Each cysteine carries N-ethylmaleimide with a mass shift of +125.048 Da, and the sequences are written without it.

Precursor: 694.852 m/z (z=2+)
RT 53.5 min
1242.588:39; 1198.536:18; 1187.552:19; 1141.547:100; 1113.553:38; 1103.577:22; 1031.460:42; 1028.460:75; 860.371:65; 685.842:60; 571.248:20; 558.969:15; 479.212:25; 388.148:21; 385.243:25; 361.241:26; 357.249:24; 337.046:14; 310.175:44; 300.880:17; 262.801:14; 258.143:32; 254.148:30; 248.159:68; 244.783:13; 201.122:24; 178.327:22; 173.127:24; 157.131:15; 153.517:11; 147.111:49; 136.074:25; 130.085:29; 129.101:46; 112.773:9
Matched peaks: y(1)+ at 147.11; y(2)+ at 248.16; y(3)+ at 361.24; b(3)+ at 388.15; b(7)+ at 860.37; b(8)++ at 479.21; b(9)+ at 1028.46; b(10)+ at 1141.55; b(11)+ at 1242.59; y(1)-H2O+ at 129.10; y(1)-NH3+ at 130.09; y(10)-NH3+ at 1113.55; parent-H2O++ at 685.84
Sequences that fit: {"[-17.0265]-QFEMGRQPALTK": "almost certain, 99%"}
Intensity explained: 57%; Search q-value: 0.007; Precursor neutral mass: 1387.689 Da; Order taken from the database: Q1-E3, M4-Q7

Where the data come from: Organisms in this study: Yarrowia lipolytica and Rhodotorula toruloides. Protein digestion was performed with trypsin. Fragmented by HCD.